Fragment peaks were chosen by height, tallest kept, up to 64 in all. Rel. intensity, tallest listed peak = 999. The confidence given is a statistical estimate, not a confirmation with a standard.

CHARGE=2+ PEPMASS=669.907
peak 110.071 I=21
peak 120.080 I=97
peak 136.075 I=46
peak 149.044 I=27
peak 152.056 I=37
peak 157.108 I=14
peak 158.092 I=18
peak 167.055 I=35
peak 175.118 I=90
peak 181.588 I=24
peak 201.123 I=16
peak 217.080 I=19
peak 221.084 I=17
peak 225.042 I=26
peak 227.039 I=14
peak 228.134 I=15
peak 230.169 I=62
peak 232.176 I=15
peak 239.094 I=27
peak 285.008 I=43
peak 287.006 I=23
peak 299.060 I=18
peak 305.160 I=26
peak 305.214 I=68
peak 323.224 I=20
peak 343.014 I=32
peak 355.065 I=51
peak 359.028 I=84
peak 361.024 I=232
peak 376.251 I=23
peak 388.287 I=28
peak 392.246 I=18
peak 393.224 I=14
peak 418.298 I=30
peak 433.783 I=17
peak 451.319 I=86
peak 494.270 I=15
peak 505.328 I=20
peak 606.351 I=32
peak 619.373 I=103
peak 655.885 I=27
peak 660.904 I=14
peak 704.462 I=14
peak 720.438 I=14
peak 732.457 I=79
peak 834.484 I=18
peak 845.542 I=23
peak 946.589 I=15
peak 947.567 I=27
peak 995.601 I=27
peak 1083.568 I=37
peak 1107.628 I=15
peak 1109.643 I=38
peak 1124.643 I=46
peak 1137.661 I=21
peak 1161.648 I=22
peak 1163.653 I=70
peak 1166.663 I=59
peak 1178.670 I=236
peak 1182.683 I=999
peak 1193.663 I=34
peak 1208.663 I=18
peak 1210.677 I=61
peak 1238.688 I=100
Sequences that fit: {"[+304.2071]-SLNILTAFR": "99%"}
Modifications: a TMTpro tag on the N-terminus | Calculated monoisotopic mass: 1337.7992 Da | Matched intensity: 19% | Bonds covered: 7 of 8 | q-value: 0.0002 | Protein: Endoplasmic reticulum resident protein 29 (Erp29, P57759) | Residues: 245-253 | Taxon: Mus musculus | Observed mass: 1337.799 Da | Stretches of unproven order: A7-F8
Explained peaks: y1 +R 175.118 | y3 +AF 393.224 | y4 +T 494.270 | y6 +IL 720.438 | y7 +N 834.484 | y8 +L 947.567 | b1 +[+304.2071]-S 392.246 | b2 +L 505.328 | b3 +N 619.373 | b4 +I 732.457 | b5 +L 845.542 | b6 +T 946.589 | y1-H2O 157.108 | y1-NH3 158.092 | y2-NH3 305.160 | a4 704.462 | prec-H2O++ 660.904 | Imm-F 120.080 | cleaved tag 305.214

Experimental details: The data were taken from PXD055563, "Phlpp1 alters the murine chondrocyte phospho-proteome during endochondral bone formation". This sample is of Mus musculus origin. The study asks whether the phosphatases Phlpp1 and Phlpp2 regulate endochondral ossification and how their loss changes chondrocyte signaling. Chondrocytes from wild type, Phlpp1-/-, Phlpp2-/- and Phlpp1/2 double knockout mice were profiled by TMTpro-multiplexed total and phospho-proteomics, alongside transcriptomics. Sample conditions: material: chondrocytes; extract: phosphopeptide enriched (Fe-NTA); fraction: 11. The digest was prepared with trypsin. Measured on Orbitrap Fusion Lumos.